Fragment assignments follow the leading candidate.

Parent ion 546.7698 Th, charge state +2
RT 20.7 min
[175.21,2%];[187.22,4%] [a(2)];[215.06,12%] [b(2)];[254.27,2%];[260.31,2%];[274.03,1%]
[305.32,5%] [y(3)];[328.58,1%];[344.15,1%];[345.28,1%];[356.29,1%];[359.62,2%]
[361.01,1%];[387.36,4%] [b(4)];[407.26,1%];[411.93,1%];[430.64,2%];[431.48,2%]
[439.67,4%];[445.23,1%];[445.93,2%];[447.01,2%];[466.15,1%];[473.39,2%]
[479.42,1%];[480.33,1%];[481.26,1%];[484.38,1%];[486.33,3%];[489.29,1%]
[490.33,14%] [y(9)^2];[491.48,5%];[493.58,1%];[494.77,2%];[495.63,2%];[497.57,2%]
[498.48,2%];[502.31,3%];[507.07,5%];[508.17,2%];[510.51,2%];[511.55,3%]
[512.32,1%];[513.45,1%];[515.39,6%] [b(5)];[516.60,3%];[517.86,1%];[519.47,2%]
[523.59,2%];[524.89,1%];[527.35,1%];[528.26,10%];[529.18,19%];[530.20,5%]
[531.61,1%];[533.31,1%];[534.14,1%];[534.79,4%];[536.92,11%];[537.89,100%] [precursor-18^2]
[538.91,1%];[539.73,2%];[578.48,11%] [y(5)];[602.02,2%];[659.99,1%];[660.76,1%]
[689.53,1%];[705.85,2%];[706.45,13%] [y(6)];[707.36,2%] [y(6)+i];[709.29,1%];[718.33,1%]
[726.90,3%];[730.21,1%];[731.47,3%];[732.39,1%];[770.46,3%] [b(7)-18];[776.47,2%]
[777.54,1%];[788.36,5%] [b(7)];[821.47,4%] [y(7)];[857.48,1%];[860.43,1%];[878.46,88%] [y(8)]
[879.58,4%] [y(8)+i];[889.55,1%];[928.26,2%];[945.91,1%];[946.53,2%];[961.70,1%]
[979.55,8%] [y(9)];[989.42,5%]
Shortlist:
  LTGDQSWSAK (prob. 0.99)
Chemical formula: C47H73N13O17
Monoisotopic mass: 1091.5247 Da
Precursor mass error: +0.3 ppm
Intensity explained: 62%
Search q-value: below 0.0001
Measured neutral mass: 1091.525 Da

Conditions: Taxon: Verticillium longisporum. The study compares the secreted proteins (exoproteome) of the vascular plant pathogen Verticillium longisporum grown in different media, including non-plant media, pectin-rich simulated xylem medium and xylem sap extracted from Brassica napus. Pre-grown mycelium was shifted into each medium for four days, and supernatant proteins were analysed by gel-based label-free LC-MS/MS. Proteins were cut into peptides with trypsin. Precursors were fragmented using CID; instrument: LTQ Orbitrap Velos. Fragments were measured at unit resolution, so match them within 0.5 m/z.